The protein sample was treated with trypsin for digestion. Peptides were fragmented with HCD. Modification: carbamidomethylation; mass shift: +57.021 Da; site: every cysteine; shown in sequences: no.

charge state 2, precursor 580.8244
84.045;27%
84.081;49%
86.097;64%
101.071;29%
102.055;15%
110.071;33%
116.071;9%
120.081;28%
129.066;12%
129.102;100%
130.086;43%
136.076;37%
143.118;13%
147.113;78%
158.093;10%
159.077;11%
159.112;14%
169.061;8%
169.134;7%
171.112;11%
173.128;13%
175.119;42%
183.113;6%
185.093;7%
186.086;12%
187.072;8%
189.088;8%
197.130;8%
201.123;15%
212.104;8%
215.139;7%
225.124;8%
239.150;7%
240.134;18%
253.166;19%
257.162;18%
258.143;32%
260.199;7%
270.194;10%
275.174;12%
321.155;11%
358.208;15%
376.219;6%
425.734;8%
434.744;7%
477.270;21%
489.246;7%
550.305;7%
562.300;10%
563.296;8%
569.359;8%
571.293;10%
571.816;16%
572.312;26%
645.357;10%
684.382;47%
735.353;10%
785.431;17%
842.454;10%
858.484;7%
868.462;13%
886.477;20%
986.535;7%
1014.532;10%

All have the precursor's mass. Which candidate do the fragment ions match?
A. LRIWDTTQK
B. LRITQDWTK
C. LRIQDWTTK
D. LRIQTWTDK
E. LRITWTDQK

LRIWDTTQK (A). Series b and y, matched ions: 10 for A, 3 for B, 3 for C, 3 for D and 5 for E.

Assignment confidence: 99%
Fragment annotation:
mz,ion
84.045,Q-NH3 immonium
84.081,K-NH3 immonium
86.097,L/I immonium
101.071,Q immonium
129.102,y1-H2O
130.086,y1-NH3
147.113,y1
253.166,b2-NH3
257.162,y2-H2O
258.143,y2-NH3
270.194,b2
275.174,y2
358.208,y3-H2O
376.219,y3
434.744,b7-H2O 2+
477.270,y4
569.359,b4
571.816,precursor-H2O 2+
572.312,precursor-NH3 2+
684.382,b5
785.431,b6
858.484,a7
868.462,b7-H2O
886.477,b7
1014.532,b8